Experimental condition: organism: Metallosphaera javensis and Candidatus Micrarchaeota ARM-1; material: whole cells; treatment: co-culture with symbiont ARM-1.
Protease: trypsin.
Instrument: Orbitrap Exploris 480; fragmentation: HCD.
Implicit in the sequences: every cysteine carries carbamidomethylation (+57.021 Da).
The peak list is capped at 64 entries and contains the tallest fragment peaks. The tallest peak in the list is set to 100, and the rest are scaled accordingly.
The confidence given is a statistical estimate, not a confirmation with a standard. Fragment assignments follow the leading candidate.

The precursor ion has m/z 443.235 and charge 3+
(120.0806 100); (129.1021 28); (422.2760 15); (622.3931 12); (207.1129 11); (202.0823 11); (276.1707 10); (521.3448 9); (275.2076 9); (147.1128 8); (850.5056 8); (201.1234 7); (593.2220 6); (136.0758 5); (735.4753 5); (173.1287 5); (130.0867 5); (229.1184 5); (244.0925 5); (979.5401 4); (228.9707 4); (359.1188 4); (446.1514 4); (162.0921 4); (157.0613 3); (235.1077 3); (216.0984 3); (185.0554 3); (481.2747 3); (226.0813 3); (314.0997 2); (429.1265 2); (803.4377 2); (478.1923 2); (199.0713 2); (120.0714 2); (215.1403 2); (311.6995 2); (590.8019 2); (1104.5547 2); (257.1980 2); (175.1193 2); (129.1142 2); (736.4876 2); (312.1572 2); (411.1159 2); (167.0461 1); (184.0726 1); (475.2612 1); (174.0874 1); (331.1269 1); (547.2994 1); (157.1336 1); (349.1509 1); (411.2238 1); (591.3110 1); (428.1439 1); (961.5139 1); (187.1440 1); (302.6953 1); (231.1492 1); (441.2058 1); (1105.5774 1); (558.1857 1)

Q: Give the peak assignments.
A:
| m/z | ion |
|---|---|
| 147.1128 | y1 |
| 275.2076 | y2 |
| 422.2760 | y3 |
| 521.3448 | y4 |
| 622.3931 | y5 |
| 311.6995 | y5++ |
| 735.4753 | y6 |
| 850.5056 | y7 |
| 979.5401 | y8 |
| 547.2994 | y9++ |
| 235.1077 | b2 |
| 349.1509 | b3 |
| 478.1923 | b4 |
| 593.2220 | b5 |
| 129.1021 | y1-H2O |
| 130.0867 | y1-NH3 |
| 257.1980 | y2-H2O |
| 302.6953 | y5-H2O++ |
| 481.2747 | y8-H2O++ |
| 207.1129 | a2 |
| 173.1287 | internal TV-CO |
| 174.0874 | internal SN-CO |
| 184.0726 | internal SN-H2O |
| 187.1440 | internal LT-CO |
| 201.1234 | internal TV |
| 202.0823 | internal SN |
| 215.1403 | internal LT |
| 216.0984 | internal NE-CO |
| 226.0813 | internal NE-H2O |
| 229.1184 | internal DL |
| 244.0925 | internal NE |
| 276.1707 | internal FK |
| 331.1269 | internal SNE |
| 359.1188 | internal NED |
| 446.1514 | internal SNED |
| 120.0806 | imm. F |

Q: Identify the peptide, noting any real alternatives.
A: FSNEDLTVFKK, 99%

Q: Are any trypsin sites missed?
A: 1, on the C-terminal side of K10.

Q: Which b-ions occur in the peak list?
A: b2, b3, b4 and b5.

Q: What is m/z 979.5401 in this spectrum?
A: m/z 979.5401 is labelled y8, which refers to the last 8 residues (EDLTVFKK), charge 1+.

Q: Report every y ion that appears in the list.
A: y1, y2, y3, y4, y5, y6, y7, y8 and y9.